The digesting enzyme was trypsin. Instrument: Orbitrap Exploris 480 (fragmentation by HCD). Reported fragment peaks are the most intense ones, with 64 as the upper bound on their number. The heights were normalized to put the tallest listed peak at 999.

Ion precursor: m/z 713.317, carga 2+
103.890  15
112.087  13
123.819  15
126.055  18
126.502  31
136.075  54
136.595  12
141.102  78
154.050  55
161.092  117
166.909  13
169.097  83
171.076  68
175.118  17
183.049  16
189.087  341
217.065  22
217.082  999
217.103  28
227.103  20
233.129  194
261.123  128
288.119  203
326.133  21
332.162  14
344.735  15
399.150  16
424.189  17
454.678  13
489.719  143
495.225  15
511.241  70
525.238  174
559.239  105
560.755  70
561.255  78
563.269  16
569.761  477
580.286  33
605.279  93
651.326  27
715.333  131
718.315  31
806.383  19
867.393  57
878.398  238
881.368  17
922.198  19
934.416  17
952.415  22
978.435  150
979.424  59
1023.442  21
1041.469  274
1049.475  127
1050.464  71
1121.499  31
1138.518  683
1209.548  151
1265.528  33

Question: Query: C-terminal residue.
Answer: Alanine (A).

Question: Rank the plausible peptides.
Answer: SEAPYYRPEGDAA
Conf.: confident
Alternative assignments: -

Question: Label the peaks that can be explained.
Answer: immonium R-NH3 at 112.09, immonium Y at 136.08, AP-CO internal at 141.10, y2 at 161.09, AP internal at 169.10, a2 at 189.09, b2 at 217.08, PE internal at 227.10, PY-CO internal at 233.13, PY internal at 261.12, b3 at 288.12, APY internal at 332.16, PEGD internal at 399.15, PYY internal at 424.19, APYY internal at 495.23, y6 at 559.24, y10-H2O 2+ at 560.76, y10-NH3 2+ at 561.26, y10 2+ at 569.76, PYYR internal at 580.29, y11 2+ at 605.28, y7 at 715.33, PYYRPE internal at 806.38, b7 at 867.39, y8 at 878.40, y9-H2O at 1023.44, y9 at 1041.47, y10-NH3 at 1121.50, y10 at 1138.52, y11 at 1209.55, b11 at 1265.53